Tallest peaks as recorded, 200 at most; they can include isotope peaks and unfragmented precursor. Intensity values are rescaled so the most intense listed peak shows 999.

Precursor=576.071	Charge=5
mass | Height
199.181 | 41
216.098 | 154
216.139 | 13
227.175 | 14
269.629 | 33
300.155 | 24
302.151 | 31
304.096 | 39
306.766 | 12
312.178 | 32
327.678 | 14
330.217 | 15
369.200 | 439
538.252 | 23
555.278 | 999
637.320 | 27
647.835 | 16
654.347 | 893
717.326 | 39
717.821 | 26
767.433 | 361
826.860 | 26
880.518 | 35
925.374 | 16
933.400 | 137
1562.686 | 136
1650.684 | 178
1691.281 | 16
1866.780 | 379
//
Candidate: SQDEEHIGHVMK[Acetyl]EMDGMIIVWGHR
ID confidence: 0.35
Runners-up: other - 0.65
Measured neutral mass: 2875.319 Da
Ions assigned:
199.18	internal II-CO
216.10	b2+
227.18	internal II
269.63	y4-NH3++
300.16	internal K[Acetyl]E
302.15	internal MK[Acetyl]
304.10	internal MDG
312.18	y2+
327.68	y5++
369.20	y3+
538.25	y4-NH3+
555.28	y4+
637.32	y5-NH3+
654.35	y5+
717.33	b12++
717.82	b12++ 13C
767.43	y6+
880.52	y7+
933.40	b16++
1562.69	b13+

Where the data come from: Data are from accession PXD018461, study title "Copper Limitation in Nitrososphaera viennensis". The sample originates from Nitrososphaera viennensis EN76. Enzymatic digestion was performed using trypsin. The instrument used was Q Exactive Plus. The software merged each recognised isotope cluster into one peak at charge 1.